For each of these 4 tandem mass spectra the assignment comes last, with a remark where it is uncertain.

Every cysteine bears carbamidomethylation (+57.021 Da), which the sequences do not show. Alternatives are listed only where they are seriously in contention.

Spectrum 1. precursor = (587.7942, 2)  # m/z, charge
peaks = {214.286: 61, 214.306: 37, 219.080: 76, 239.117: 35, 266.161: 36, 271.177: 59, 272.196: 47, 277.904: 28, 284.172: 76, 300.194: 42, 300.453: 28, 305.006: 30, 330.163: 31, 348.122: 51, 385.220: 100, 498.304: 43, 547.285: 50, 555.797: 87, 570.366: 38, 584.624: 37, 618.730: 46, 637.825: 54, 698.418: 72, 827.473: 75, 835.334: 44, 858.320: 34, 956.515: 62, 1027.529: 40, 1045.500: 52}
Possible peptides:
- M[+15.9949]AEEK[+72.0211]LTHK (likely, 75%)
Peak identities: y2 = 284.17, y3 = 385.22, y4 = 498.30, y5 = 698.42, y6 = 827.47, y7 = 956.52, y8 = 1027.53, b2 = 219.08, b3 = 348.12, y2-H2O = 266.16, p-CH4SO(2+) = 555.80

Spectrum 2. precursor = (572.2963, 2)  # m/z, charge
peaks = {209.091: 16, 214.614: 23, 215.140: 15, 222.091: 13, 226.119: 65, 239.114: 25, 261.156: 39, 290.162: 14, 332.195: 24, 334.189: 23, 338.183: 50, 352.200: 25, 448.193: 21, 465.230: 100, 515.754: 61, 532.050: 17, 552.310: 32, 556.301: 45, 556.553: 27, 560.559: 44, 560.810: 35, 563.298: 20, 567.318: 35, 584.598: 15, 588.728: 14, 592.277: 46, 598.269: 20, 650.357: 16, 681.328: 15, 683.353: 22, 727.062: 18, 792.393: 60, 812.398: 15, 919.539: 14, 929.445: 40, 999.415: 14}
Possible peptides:
- LTHK[+72.0211]MEANK (likely, 75%)
Peak identities: y2 = 261.16, y3 = 332.20, y5 = 592.28, y6 = 792.39, y7 = 929.45, y7(2+) = 465.23, y8(2+) = 515.75, b2 = 215.14, b3 = 352.20, b4 = 552.31, b5 = 683.35, b6 = 812.40, b3-H2O = 334.19, p-H2O(2+) = 563.30, int(TH) = 239.11, int(HK[+72.0211]) = 338.18, int(HK[+72.0211]ME) = 598.27

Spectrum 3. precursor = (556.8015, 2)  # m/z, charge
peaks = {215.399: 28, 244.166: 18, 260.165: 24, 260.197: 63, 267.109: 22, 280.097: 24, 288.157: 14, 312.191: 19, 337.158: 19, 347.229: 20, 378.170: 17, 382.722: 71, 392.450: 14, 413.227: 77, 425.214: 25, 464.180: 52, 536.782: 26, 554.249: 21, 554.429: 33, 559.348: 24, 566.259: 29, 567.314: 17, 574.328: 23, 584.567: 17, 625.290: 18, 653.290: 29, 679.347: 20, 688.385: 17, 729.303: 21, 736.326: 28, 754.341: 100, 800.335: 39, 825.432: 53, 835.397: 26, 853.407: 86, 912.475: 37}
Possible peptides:
- K[+72.0211]SHEAEVLK (likely, 75%)
Peak identities: y2 = 260.20, y5 = 559.35, y6 = 688.39, y7 = 825.43, y7(2+) = 413.23, y8 = 912.48, b2 = 288.16, b3 = 425.21, b4 = 554.25, b5 = 625.29, b6 = 754.34, b7 = 853.41, b6-H2O = 736.33, b7-H2O = 835.40, a2 = 260.17, int(HE) = 267.11

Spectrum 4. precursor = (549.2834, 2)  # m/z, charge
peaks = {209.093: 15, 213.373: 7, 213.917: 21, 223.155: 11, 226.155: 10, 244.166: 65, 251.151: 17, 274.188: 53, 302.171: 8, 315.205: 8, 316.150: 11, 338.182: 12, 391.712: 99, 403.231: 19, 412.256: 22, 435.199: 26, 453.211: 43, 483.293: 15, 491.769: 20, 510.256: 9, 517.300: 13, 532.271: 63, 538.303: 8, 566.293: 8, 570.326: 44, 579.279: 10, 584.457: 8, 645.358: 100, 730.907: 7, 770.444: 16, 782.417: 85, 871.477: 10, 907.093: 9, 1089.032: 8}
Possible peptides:
- DK[+72.0211]HIEEVR (likely, 75%)
Peak identities: y2 = 274.19, y3 = 403.23, y4 = 532.27, y5 = 645.36, y6 = 782.42, y6(2+) = 391.71, y7(2+) = 491.77, b2 = 316.15, b3 = 453.21, b4 = 566.29, b3-H2O = 435.20, a4 = 538.30, int(HI-CO) = 223.16, int(HI) = 251.15, int(K[+72.0211]H) = 338.18

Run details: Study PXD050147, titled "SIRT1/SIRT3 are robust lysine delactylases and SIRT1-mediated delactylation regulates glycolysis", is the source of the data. Origin (species): Homo sapiens. HepG2 cell lysates were digested in solution with trypsin. Peptides were enriched with pan anti-Kla or pan anti-Kac antibody beads in NETN buffer, eluted with 0.1% TFA, and analysed label-free on a Q Exactive HF. The sample: strain: HepG2; material: cells; health: hepatoblastoma; genotype: SIRT1 knockout; extract: lysine lactylation peptide enrichment (pan anti-Kla). Enzymatic digestion was performed using trypsin. Fragmentation was carried out by HCD, with Q Exactive HF as the instrument.